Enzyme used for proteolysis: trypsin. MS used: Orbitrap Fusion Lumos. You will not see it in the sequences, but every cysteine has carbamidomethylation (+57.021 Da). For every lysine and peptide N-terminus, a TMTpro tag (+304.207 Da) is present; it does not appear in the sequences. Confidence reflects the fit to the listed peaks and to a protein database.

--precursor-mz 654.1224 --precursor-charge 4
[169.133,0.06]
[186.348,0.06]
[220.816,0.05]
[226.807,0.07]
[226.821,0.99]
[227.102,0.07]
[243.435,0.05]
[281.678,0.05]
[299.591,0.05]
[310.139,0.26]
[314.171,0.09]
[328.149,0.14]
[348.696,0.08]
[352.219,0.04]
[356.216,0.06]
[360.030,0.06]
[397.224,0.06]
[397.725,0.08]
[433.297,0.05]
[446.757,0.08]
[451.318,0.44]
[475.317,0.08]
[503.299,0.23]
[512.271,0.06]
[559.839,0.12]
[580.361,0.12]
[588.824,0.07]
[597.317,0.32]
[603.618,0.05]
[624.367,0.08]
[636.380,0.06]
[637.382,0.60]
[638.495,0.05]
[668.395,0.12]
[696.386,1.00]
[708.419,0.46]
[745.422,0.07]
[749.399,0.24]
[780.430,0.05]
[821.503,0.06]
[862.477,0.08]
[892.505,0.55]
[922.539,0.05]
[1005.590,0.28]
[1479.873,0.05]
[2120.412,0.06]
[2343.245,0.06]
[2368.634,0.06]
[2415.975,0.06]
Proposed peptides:
- YEVPVIIEAFPETLAGEK (0.99)
Chemical formula: C110[13C]14H195N21[15N]4O35; Calculated mass: 2612.4599 Da; Precursor mass error: +0.2 ppm; Explained intensity: 59%; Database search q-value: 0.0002; Residues whose order the peaks leave open: Y1-E2, P4-V5, I7-T13
Marked peaks:
| m/z | ion |
|---|---|
| 451.32 | y1 |
| 580.36 | y2 |
| 637.38 | y3 |
| 708.42 | y4 |
| 821.50 | y5 |
| 597.32 | b2 |
| 696.39 | b3 |
| 892.51 | b5 |
| 1005.59 | b6 |
| 281.68 | y2-H2O++ |
| 668.40 | a3 |
| 227.10 | internal PE |
| 310.14 | internal PET-H2O |
| 314.17 | internal IEA |
| 328.15 | internal PET |
| 356.22 | internal IIE |
| 512.27 | internal PETLA |